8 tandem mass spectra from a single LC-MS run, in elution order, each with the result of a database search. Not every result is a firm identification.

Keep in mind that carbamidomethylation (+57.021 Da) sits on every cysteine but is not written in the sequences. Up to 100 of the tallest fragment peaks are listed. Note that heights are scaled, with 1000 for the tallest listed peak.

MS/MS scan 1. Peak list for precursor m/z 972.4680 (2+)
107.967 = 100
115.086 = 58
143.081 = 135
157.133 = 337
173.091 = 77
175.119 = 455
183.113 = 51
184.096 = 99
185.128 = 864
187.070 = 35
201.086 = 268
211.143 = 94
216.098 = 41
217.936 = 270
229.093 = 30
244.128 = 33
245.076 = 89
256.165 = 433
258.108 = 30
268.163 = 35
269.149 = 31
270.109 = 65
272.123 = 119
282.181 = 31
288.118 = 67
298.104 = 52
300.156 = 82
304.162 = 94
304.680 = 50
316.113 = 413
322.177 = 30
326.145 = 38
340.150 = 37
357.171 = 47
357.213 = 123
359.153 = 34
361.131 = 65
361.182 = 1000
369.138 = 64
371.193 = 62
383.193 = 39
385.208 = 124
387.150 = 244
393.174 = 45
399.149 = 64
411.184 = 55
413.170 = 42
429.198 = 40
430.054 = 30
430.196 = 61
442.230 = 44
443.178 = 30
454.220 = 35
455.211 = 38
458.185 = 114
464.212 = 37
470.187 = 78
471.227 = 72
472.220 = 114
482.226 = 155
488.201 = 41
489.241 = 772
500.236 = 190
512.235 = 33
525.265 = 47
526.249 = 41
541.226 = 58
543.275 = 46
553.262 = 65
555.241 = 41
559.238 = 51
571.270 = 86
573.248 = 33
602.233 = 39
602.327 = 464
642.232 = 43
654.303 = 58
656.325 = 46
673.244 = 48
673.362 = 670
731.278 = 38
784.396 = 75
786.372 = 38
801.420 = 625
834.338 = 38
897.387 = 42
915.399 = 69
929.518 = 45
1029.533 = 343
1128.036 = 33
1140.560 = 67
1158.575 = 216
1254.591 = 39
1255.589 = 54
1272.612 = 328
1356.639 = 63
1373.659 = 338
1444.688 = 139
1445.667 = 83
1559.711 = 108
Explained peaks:
175.119 → y1
304.162 → y2
361.182 → y3
489.241 → y4
602.327 → y5
673.362 → y6
801.420 → y7
1029.533 → y8
1158.575 → y9
1272.612 → y10
1373.659 → y11
1444.688 → y12
1559.711 → y13
185.128 → b2
256.165 → b3
385.208 → b4
500.236 → b5
571.270 → b6
786.372 → b8
915.399 → b9
471.227 → y4-H2O
472.220 → y4-NH3
784.396 → y7-NH3
1140.560 → y9-H2O
1254.591 → y10-H2O
1255.589 → y10-NH3
1356.639 → y11-NH3
482.226 → b5-H2O
553.262 → b6-H2O
654.303 → b7-H2O
897.387 → b9-H2O
157.133 → a2
357.213 → a4
543.275 → a6
115.086 → AA-CO internal
143.081 → AA internal
173.091 → AT internal
187.070 → DA internal
201.086 → AE internal
216.098 → TN internal
245.076 → ED internal
270.109 → DAT-H2O internal
272.123 → AAE internal
288.118 → DAT internal
298.104 → AED-H2O internal
316.113 → AED internal
387.150 → AAED internal
573.248 → TNEK[Succinyl] internal
Putative peptide: LAAEDATNEK[Succinyl]QALQGER
Reliability: 0.99
Error: -0.9 ppm; Explained intensity: 79%; Cleavages seen: 15 of 16; Protein match: Neurofilament light polypeptide (Nefl, P08551); Location: 148-164; Neutral mass: 1942.921 Da; Order taken from the database: L1-A2

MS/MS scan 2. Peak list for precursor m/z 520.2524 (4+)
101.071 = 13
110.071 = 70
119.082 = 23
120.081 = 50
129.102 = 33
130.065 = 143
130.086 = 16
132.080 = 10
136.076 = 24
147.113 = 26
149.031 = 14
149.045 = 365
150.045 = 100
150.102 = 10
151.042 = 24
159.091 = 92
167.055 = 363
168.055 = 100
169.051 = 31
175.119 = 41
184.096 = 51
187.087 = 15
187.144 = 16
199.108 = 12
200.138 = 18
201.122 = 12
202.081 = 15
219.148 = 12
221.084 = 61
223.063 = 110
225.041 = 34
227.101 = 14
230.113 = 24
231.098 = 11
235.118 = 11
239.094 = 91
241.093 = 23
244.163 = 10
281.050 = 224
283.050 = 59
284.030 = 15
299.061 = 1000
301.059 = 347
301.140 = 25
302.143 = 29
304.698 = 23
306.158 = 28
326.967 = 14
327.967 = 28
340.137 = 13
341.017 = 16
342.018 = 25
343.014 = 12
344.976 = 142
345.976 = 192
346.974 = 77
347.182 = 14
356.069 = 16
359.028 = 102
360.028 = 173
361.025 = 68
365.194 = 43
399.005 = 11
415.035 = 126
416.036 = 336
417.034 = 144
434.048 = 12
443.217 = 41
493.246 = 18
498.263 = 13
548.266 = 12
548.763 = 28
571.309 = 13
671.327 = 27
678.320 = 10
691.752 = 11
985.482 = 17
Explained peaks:
175.119 → y1
306.158 → y2
443.217 → y3
671.327 → y4
985.482 → y7
493.246 → y7^2+
365.194 → b3
678.320 → b6
548.266 → y8-H2O^2+
548.763 → y8-NH3^2+
347.182 → b3-H2O
200.138 → a2
101.071 → immonium Q
110.071 → immonium H
159.091 → immonium W
Putative peptide: NLHPESWTQSNIK[Succinyl]HMR
Reliability: 0.90
Error: +0.3 ppm; Explained intensity: 8%; Cleavages seen: 7 of 15; Protein match: Probable leucine--tRNA ligase, mitochondrial (Lars2, Q8VDC0); Location: 142-157; Neutral mass: 2076.980 Da; Order taken from the database: N1-H3, P4-S6, W7-Q9, S10-I12

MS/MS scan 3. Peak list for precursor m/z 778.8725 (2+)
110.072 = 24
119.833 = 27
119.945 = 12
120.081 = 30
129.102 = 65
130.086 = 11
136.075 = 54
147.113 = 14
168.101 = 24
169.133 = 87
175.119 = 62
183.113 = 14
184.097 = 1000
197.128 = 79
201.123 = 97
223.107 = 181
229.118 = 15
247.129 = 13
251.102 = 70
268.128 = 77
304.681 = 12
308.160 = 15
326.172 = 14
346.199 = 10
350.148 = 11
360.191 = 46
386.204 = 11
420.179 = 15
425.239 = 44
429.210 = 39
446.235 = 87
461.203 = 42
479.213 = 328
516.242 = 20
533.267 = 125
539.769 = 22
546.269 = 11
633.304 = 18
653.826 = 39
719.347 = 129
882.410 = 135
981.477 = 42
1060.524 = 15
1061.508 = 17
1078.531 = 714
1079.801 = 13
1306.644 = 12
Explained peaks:
175.119 → y1
446.235 → y4
533.267 → y5
719.347 → y6
882.410 → y7
981.477 → y8
1078.531 → y9
539.769 → y9^2+
1306.644 → y10
653.826 → y10^2+
251.102 → b2
479.213 → b3
429.210 → y4-NH3
516.242 → y5-NH3
1060.524 → y9-H2O
1061.508 → y9-NH3
461.203 → b3-H2O
223.107 → a2
169.133 → PV-CO internal
197.128 → PV internal
326.172 → K[Succinyl]P internal
350.148 → YW internal
360.191 → PVY internal
425.239 → K[Succinyl]PV internal
546.269 → PVYW internal
633.304 → PVYWS internal
136.075 → immonium Y
Putative peptide: SYK[Succinyl]PVYWSPSSR
Reliability: 0.99
Error: -0.2 ppm; Explained intensity: 62%; Cleavages seen: 8 of 11; Protein match: Isoleucine--tRNA ligase, mitochondrial (Iars2, Q8BIJ6); Location: 239-250; Neutral mass: 1555.730 Da; Order taken from the database: S1-Y2, P9-S11

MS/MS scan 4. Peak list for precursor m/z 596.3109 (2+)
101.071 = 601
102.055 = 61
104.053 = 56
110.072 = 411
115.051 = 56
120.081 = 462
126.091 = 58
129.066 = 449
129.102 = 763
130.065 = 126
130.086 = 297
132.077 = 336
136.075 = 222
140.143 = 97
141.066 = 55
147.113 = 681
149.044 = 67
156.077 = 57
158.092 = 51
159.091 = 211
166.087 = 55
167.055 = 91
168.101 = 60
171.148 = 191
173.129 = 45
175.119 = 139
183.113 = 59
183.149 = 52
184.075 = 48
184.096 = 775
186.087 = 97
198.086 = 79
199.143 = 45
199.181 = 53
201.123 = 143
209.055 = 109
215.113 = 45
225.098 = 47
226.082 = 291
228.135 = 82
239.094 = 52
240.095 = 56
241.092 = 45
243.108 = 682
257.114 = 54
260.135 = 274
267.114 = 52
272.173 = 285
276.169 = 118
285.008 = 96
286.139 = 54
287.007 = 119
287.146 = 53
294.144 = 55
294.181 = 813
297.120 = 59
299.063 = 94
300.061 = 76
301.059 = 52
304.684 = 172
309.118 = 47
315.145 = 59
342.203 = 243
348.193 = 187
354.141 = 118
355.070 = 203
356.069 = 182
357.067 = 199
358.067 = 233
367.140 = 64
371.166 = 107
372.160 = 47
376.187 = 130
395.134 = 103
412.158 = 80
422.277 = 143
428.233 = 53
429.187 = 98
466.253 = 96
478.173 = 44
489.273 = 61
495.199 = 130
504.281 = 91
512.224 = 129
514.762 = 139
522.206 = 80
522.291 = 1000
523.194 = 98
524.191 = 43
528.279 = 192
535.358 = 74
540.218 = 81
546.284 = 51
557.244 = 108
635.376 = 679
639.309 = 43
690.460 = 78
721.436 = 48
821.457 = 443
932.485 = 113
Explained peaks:
147.113 → y1
294.181 → y2
522.291 → y3
635.376 → y4
821.457 → y5
129.066 → b2
243.108 → b3
371.166 → b4
557.244 → b5
129.102 → y1-H2O
130.086 → y1-NH3
276.169 → y2-H2O
504.281 → y3-H2O
932.485 → y6-NH3
225.098 → b3-H2O
226.082 → b3-NH3
354.141 → b4-NH3
540.218 → b5-NH3
101.071 → a2
215.113 → a3
158.092 → AN-CO internal
186.087 → AN internal
315.145 → QW internal
342.203 → IK[Succinyl] internal
348.193 → K[Succinyl]F-CO internal
376.187 → K[Succinyl]F internal
429.187 → NQW internal
489.273 → IK[Succinyl]F internal
528.279 → WIK[Succinyl] internal
120.081 → immonium F
159.091 → immonium W
Putative peptide: GANQWIK[Succinyl]FK
Reliability: 0.99
Error: -1.0 ppm; Explained intensity: 55%; Cleavages seen: 7 of 8; Protein match: Pyruvate dehydrogenase E1 component subunit alpha, somatic form, mitochondrial (Pdha1, P35486); Location: 379-387; Neutral mass: 1190.607 Da; Order taken from the database: G1-A2

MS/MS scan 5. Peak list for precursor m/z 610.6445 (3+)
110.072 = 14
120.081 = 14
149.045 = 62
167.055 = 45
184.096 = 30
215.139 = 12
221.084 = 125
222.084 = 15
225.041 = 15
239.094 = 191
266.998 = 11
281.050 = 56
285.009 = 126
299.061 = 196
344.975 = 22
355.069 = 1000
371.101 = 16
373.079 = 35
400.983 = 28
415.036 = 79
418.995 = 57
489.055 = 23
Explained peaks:
215.139 → a2
110.072 → immonium H
120.081 → immonium F
Putative peptide: LEK[Succinyl]INDAFLHVM[Oxidation]QR
Reliability: 0.60
Neutral mass: 1828.912 Da

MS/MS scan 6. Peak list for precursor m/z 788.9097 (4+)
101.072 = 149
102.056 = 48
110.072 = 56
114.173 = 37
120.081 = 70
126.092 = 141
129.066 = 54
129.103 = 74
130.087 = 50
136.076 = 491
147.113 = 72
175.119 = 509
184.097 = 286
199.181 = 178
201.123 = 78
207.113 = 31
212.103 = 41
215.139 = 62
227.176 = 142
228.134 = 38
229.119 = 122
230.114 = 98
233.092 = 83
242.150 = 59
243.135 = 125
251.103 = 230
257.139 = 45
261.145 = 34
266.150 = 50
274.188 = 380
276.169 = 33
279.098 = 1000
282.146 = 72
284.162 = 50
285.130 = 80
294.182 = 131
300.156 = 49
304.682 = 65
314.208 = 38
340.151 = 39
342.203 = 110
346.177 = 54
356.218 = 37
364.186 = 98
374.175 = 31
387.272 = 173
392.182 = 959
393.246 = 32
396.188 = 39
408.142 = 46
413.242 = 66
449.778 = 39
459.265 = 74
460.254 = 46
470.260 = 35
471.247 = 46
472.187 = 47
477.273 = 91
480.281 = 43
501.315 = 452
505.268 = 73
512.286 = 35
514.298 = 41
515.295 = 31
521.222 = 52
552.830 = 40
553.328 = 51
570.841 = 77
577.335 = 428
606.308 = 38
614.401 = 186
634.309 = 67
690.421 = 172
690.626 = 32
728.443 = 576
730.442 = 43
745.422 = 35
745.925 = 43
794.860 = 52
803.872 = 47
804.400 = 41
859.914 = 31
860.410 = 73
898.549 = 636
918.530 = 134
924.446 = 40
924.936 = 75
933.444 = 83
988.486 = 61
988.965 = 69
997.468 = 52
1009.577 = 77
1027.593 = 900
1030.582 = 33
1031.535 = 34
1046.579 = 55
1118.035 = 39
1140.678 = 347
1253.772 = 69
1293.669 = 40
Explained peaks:
147.113 → y1
294.182 → y2
393.246 → y3
480.281 → y4
577.335 → y5
690.421 → y6
918.530 → y7
1046.579 → y8
230.114 → b2
933.444 → b16^2+
997.468 → b17^2+
1118.035 → b19^2+
129.103 → y1-H2O
130.087 → y1-NH3
276.169 → y2-H2O
212.103 → b2-H2O
472.187 → b4-NH3
803.872 → b14-NH3^2+
859.914 → b15-H2O^2+
860.410 → b15-NH3^2+
924.446 → b16-H2O^2+
924.936 → b16-NH3^2+
988.965 → b17-NH3^2+
101.072 → a1
102.056 → immonium E
110.072 → immonium H
120.081 → immonium F
Putative peptide: QTMQVDEHARPQTTLEQLQK[Succinyl]LPSVFK
Reliability: 0.90
Error: +4.0 ppm; Explained intensity: 17%; Cleavages seen: 11 of 25; Protein match: 3-ketoacyl-CoA thiolase, mitochondrial (Acaa2, Q8BWT1); Location: 215-240; Neutral mass: 3151.610 Da; Order taken from the database: Q1-T2, M3-E16

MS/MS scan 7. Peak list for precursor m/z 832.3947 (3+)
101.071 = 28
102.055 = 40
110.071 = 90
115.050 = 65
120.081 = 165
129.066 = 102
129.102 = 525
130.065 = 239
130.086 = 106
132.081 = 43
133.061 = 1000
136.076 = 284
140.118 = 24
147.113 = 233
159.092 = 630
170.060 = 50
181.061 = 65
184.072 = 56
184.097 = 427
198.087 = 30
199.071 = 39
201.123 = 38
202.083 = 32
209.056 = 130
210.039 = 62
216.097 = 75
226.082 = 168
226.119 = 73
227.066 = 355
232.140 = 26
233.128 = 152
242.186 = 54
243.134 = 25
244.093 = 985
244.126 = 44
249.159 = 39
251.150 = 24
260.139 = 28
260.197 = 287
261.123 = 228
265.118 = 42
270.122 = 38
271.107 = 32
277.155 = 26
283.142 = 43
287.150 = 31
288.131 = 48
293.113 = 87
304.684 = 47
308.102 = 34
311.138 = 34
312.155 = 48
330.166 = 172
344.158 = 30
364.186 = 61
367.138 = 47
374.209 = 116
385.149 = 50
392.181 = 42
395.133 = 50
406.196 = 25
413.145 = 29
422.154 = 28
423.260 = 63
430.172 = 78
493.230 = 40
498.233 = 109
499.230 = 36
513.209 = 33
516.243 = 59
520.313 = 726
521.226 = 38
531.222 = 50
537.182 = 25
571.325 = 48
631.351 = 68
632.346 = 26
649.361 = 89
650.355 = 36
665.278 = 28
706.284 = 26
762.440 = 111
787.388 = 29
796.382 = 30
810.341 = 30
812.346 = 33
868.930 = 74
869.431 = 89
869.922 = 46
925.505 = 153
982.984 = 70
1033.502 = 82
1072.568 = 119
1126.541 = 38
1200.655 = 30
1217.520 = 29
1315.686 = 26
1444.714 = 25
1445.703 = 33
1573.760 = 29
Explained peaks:
147.113 → y1
260.197 → y2
423.260 → y3
520.313 → y4
649.361 → y5
762.440 → y6
925.505 → y7
1072.568 → y8
1200.655 → y9
1315.686 → y10
1444.714 → y11
1573.760 → y12
787.388 → y12^2+
868.930 → y13^2+
982.984 → y14^2+
1033.502 → y15^2+
1126.541 → y16^2+
244.093 → b2
430.172 → b3
531.222 → b4
129.102 → y1-H2O
130.086 → y1-NH3
242.186 → y2-H2O
631.351 → y5-H2O
226.082 → b2-H2O
227.066 → b2-NH3
413.145 → b3-NH3
513.209 → b4-H2O
216.097 → a2
233.128 → PY-CO internal
243.134 → LE internal
249.159 → YL-CO internal
261.123 → PY internal
265.118 → YE-CO internal
277.155 → YL internal
283.142 → FY-CO internal
293.113 → YE internal
311.138 → FY internal
312.155 → TK[Succinyl]-H2O internal
330.166 → TK[Succinyl] internal
364.186 → K[Succinyl]Y-CO internal
374.209 → PYL internal
392.181 → K[Succinyl]Y internal
406.196 → YLE internal
422.154 → YEE internal
493.230 → TK[Succinyl]Y internal
498.233 → WTK[Succinyl]-H2O internal
516.243 → WTK[Succinyl] internal
521.226 → K[Succinyl]YE internal
537.182 → YEED internal
101.071 → immonium Q
102.055 → immonium E
120.081 → immonium F
136.076 → immonium Y
159.092 → immonium W
869.431 → y13^2+ M+1
Putative peptide: DQWTK[Succinyl]YEEDKFYLEPYLK
Reliability: 0.99
Error: +1.7 ppm; Explained intensity: 68%; Cleavages seen: 16 of 17; Protein match: Cytochrome b-c1 complex subunit 7 (Uqcrb, Q9D855); Location: 79-96; Neutral mass: 2494.162 Da; Order taken from the database: D1-Q2

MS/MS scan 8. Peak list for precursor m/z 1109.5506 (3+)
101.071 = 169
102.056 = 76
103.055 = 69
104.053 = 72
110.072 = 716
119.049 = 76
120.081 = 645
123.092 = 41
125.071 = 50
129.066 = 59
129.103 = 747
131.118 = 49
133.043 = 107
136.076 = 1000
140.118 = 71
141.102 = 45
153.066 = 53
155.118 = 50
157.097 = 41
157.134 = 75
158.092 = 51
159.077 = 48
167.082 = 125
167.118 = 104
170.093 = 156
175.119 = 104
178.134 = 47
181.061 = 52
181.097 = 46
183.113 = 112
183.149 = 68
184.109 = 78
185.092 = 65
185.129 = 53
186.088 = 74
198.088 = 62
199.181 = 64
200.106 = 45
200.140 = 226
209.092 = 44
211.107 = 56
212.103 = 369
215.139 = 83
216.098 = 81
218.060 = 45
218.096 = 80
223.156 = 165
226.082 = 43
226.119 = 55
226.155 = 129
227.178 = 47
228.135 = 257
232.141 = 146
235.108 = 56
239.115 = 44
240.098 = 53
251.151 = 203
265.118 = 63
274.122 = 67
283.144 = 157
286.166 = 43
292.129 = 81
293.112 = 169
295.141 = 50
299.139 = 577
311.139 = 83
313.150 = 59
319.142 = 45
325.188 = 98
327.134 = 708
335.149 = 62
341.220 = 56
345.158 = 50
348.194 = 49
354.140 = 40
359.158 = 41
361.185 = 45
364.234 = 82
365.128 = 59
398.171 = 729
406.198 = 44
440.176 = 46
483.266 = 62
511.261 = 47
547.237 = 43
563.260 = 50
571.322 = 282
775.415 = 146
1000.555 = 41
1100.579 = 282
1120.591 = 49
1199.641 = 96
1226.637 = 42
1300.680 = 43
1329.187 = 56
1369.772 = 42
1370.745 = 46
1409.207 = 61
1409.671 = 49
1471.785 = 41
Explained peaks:
175.119 → y1
335.149 → y2
563.260 → y3
775.415 → y5
1100.579 → y8
1199.641 → y9
1226.637 → y22^2+
327.134 → b2
398.171 → b3
511.261 → b4
158.092 → y1-NH3
299.139 → a2
129.103 → GV-CO internal
157.097 → GV internal
157.134 → AL-CO internal
185.129 → AL internal
215.139 → LT internal
218.060 → CG internal
235.108 → YA internal
239.115 → TH internal
274.122 → LC internal
319.142 → GFGG internal
345.158 → ALC internal
348.194 → YAL internal
361.185 → FGGV internal
365.128 → CGF internal
110.072 → immonium H
120.081 → immonium F
133.043 → immonium C(cam)
136.076 → immonium Y
Putative peptide: YYALCGFGGVLSCGLTHTAVVPLDLVK[Succinyl]CR
Reliability: 0.90
Error: +0.1 ppm; Explained intensity: 54%; Cleavages seen: 10 of 28; Protein match: Solute carrier family 25 member 3 (Slc25a3, Q8VEM8); Location: 59-87; Neutral mass: 3325.630 Da; Order taken from the database: C5-F7, G8-V20, P22-D24, L25-V26

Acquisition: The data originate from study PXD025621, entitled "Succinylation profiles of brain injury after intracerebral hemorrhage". Sample source (organism): Mus musculus. Brain tissue lysed in urea buffer with nicotinamide and trichostatin A, trypsin-digested, succinyllysine peptides enriched with antibody beads, C18 ZipTip desalting; EASY-nLC 1200 reverse-phase gradient, Q Exactive HF(-X) data-dependent HCD, label-free quantification. Peptides were generated by digestion with trypsin. Instrument: Q Exactive HF; fragmentation: HCD.